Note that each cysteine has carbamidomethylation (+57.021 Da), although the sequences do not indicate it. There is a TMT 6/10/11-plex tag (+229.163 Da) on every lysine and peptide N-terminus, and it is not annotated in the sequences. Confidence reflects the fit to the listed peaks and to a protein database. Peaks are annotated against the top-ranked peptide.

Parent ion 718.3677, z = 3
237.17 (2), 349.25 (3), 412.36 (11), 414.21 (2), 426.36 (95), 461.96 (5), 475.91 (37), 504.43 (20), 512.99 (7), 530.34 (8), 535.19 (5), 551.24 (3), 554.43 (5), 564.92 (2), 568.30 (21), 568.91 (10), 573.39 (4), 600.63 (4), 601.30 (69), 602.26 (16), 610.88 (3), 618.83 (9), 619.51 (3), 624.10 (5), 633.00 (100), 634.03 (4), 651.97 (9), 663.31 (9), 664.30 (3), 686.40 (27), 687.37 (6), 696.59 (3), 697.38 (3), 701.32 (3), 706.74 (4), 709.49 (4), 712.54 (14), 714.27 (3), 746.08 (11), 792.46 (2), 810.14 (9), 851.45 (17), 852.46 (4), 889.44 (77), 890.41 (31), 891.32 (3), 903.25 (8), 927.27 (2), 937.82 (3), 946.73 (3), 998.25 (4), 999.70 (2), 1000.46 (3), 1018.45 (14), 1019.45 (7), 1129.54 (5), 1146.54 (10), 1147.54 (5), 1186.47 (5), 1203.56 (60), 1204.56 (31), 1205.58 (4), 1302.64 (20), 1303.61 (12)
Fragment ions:
349.25  y3+
426.36  b6++
475.91  b7++
504.43  b8++
530.34  b3+
535.19  y4+
568.30  b9++
573.39  a4+
601.30  b4+
633.00  b10++
651.97  y11++
663.31  y5+
664.30  y5+ isotope
686.40  a5+
697.38  b5-NH3+
712.54  prec-H2O+++
746.08  b12++
792.46  y6+
810.14  b13++
851.45  b6+
852.46  b6+ isotope
889.44  y7+
890.41  y7+ isotope
903.25  b14++
1000.46  y8-H2O+
1018.45  y8+
1019.45  y8+ isotope
1129.54  y9-NH3+
1146.54  y9+
1147.54  y9+ isotope
1186.47  y10-NH3+
1203.56  y10+
1204.56  y10+ isotope
1302.64  y11+
1303.61  y11+ isotope
Rank 1: ATQAIHVGQEPEQWSSR (almost certain, 99%)
Modifications: only the fixed ones
Formula: C90[13C]4H146N27[15N]O30
Mass error: -2.4 ppm
Matched intensity: 85%
Cleavages seen: 11 of 16
Observed mass: 2152.081 Da

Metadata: The sample analysed here came from Rattus norvegicus. Sample conditions: strain: Han Wistar (RjHan:WI); time: 12 weeks on diet; diet: CDAA and CSAA animals mixed in one TMT plex. The protease here was trypsin. Note that the data were acquired on Orbitrap Fusion Lumos with CID fragmentation. Low-resolution MS/MS; allow 0.5 m/z on fragment masses.